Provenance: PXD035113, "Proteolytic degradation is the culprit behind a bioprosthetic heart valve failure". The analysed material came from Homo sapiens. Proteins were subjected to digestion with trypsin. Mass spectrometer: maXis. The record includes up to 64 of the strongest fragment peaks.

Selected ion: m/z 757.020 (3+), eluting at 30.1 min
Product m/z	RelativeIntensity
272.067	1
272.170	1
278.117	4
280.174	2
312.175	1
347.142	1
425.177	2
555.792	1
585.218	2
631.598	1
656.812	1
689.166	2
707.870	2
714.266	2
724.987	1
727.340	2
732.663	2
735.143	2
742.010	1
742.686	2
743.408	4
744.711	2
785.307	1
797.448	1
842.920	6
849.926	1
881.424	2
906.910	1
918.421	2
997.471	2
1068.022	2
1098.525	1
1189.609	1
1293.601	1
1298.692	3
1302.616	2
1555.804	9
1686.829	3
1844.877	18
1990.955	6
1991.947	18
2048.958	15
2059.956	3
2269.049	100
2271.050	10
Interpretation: [Carbamidomethyl]-YGFC[Carbamidomethyl]EAADQFHVLDEVRR (0.40)
Observed mass: 2268.038 Da
Annotated peaks:
278.117,b2
280.174,y4++
425.177,b3
585.218,b4
714.266,b5
785.307,b6
842.920,y14++
1298.692,y10
1555.804,y13
1844.877,y15
1991.947,y16
2048.958,y17
2269.049,prec